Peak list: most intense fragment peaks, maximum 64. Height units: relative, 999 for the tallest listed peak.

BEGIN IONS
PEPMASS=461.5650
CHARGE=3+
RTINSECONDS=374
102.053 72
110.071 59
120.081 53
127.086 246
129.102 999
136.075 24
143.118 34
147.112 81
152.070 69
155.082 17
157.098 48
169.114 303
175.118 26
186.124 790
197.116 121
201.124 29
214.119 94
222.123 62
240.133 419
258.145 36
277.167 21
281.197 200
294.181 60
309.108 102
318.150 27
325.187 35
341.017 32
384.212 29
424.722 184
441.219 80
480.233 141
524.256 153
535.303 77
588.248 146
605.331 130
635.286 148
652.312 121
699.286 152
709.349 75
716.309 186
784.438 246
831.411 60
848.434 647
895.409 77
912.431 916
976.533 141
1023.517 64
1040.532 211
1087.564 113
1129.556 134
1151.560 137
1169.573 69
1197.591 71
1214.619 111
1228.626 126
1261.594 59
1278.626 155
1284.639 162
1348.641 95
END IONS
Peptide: NVEKPVQM(+15.99)M(+15.99)FK - 99%
Chemical formula: C60H99N15O18S2 | Theoretical neutral mass: 1381.6734 Da | Precursor mass error: -0.2 ppm | Share of listed intensity explained: 56% | Cleavages seen: 8 of 10 | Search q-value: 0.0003 | Precursor neutral mass: 1381.673 Da | Order taken from the database: N1-V2, P5-V6
Assigned peaks: 147.112 -> y_1, 294.181 -> y_2, 441.219 -> y_3, 588.248 -> y_4, 716.309 -> y_5, 912.431 -> y_7, 1040.532 -> y_8, 1169.573 -> y_9, 214.119 -> b_2, 129.102 -> y_1-H2O, 524.256 -> y_4-CH4SO, 652.312 -> y_5-CH4SO, 699.286 -> y_5-NH3, 848.434 -> y_7-CH4SO, 895.409 -> y_7-NH3, 976.533 -> y_8-CH4SO, 1023.517 -> y_8-NH3, 1151.560 -> y_9-H2O, 325.187 -> b_6-H2O²⁺, 186.124 -> a_2, 120.081 -> imm(F)

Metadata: Proteolytic enzyme: trypsin.